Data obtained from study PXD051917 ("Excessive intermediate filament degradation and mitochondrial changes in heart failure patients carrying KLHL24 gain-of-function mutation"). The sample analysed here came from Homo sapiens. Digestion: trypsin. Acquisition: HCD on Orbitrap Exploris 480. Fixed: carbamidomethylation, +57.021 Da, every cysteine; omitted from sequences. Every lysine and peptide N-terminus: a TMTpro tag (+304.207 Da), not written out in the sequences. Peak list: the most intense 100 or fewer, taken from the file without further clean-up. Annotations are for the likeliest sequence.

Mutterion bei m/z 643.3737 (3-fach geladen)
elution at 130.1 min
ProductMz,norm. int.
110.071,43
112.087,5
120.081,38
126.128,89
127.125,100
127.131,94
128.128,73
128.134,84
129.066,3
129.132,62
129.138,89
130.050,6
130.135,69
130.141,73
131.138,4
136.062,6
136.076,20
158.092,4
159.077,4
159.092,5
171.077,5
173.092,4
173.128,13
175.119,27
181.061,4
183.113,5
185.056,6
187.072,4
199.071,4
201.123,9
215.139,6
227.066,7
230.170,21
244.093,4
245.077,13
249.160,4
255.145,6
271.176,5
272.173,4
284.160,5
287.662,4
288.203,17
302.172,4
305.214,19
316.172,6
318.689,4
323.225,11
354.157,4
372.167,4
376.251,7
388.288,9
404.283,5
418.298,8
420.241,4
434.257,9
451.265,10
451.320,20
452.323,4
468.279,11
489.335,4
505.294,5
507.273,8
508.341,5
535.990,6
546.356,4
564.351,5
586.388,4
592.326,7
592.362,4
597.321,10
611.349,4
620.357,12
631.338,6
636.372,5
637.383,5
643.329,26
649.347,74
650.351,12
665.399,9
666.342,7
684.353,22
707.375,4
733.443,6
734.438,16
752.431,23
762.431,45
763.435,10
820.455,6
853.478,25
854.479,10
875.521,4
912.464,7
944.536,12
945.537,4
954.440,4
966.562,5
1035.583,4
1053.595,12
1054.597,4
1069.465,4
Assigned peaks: 112.087 immonium R-NH3, 126.128 reporter, 127.125 reporter, 127.131 reporter, 128.128 reporter, 128.134 reporter, 129.132 reporter, 129.138 reporter, 130.135 reporter, 130.141 reporter, 131.138 reporter, 136.076 immonium Y, 158.092 y1-NH3, 175.119 y1, 271.176 y2-NH3, 284.160 int. SLT-H2O, 288.203 y2, 302.172 int. SLT, 305.214 intact tag, 434.257 b1, 451.265 y3, 505.294 b2, 564.351 y4, 592.326 b3, 631.338 b4-H2O, 649.347 b4, 650.351 b4 13C, 665.399 y5, 734.438 a5, 752.431 y6, 762.431 b5, 763.435 b5 13C, 853.478 y7, 854.479 y7 13C, 875.521 b6, 944.536 b7-H2O, 945.537 b7-H2O 13C, 966.562 y8, 1035.583 y9-H2O, 1053.595 y9, 1054.597 y9 13C
Proposed peptides:
1. EASGLLSLTSTLYLR 99%
Modifications: only the fixed ones
Calculated monoisotopic mass: 1927.0951 Da
Explained intensity: 70%
Bonds covered: 14 of 14
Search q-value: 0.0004
Protein match: Basal cell adhesion molecule (BCAM, P50895)
Organism: Homo sapiens
Order taken from the database: none